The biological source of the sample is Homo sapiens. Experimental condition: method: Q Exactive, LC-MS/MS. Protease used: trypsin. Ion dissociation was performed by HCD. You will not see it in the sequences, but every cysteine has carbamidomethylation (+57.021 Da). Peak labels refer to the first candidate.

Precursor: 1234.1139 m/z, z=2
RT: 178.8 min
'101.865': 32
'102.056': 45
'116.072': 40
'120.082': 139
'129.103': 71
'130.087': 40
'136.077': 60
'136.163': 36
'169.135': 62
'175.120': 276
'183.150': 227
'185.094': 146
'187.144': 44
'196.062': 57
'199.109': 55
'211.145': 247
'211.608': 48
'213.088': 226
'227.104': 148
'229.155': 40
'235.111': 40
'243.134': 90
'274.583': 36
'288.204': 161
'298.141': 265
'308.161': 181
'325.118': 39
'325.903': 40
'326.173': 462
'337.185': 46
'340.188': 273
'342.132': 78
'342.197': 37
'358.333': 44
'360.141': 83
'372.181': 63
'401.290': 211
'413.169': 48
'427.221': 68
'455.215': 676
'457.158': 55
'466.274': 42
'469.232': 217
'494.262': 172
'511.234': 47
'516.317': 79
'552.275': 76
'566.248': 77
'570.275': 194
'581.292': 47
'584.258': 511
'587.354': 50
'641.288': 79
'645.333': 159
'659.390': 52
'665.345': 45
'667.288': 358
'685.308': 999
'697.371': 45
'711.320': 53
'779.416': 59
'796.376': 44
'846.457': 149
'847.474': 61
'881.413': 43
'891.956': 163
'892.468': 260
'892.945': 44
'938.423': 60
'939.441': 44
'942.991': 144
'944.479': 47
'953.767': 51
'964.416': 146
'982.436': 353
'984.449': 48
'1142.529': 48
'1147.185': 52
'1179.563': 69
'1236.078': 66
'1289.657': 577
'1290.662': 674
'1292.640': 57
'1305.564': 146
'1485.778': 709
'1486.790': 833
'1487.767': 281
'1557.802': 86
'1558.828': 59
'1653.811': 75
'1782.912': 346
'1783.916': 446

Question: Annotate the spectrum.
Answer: 175.120 -> y1, 288.204 -> y2, 401.290 -> y3, 516.317 -> y4, 587.354 -> y5, 1289.657 -> y12, 645.333 -> y12 2+, 1485.778 -> y14, 1782.912 -> y17, 891.956 -> y17 2+, 213.088 -> b2, 326.173 -> b3, 455.215 -> b4, 584.258 -> b5, 685.308 -> b6, 982.436 -> b9, 308.161 -> b3-H2O, 566.248 -> b5-H2O, 185.094 -> a2, 427.221 -> a4, 183.150 -> PL-CO internal, 199.109 -> TP internal, 211.145 -> PL internal, 227.104 -> PE internal, 243.134 -> LE internal, 298.141 -> PEA internal, 340.188 -> PLE internal, 342.132 -> EET-H2O internal, 360.141 -> EET internal, 372.181 -> LEE internal, 469.232 -> PLEE internal, 494.262 -> PEAPV internal, 570.275 -> PLEET internal, 102.056 -> imm E, 1290.662 -> y12 isotope, 1486.790 -> y14 isotope, 1783.916 -> y17 isotope

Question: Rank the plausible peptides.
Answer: {"DPLEETPEAPVPTNMSTAADLLR": "almost certain"}